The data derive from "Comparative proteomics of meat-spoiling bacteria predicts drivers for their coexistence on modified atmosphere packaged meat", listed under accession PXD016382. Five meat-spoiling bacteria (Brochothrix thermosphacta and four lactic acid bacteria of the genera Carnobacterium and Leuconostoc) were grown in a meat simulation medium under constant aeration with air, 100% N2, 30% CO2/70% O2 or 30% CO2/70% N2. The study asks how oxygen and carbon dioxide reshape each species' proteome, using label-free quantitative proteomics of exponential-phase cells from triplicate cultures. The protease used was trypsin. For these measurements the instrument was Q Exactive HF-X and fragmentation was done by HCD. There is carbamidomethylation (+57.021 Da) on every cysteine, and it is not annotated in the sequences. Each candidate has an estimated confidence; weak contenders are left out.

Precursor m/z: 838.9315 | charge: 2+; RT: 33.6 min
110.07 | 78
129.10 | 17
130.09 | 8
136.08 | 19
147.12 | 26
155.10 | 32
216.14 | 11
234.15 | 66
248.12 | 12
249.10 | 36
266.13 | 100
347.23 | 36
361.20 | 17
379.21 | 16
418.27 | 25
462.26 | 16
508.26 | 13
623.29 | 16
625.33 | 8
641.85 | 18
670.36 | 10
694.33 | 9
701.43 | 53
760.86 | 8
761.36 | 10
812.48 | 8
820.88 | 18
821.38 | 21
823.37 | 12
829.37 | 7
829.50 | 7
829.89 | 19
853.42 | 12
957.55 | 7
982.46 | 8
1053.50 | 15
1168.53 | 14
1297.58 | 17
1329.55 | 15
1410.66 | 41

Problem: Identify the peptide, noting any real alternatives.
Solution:
  YSSGPNNQQPSVALSK (firm, 99%)

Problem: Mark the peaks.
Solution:
129.10  y1-H2O
130.09  y1-NH3
136.08  imm(Y)
147.12  y1
216.14  y2-H2O
234.15  y2
347.23  y3
418.27  y4
641.85  y12++
670.36  y13++
701.43  y7
829.50  y8
957.55  y9
Likely also present: HQLEDAENNYDLSK (2+), giving b2 266.13, b3 379.21, y4 462.26, b4 508.26, b5 623.29, y5 625.33, b6 694.33, b7 823.37, y7 853.42, y8 982.46, y9 1053.50, y10 1168.53, y11 1297.58, b11 1329.55, y12 1410.66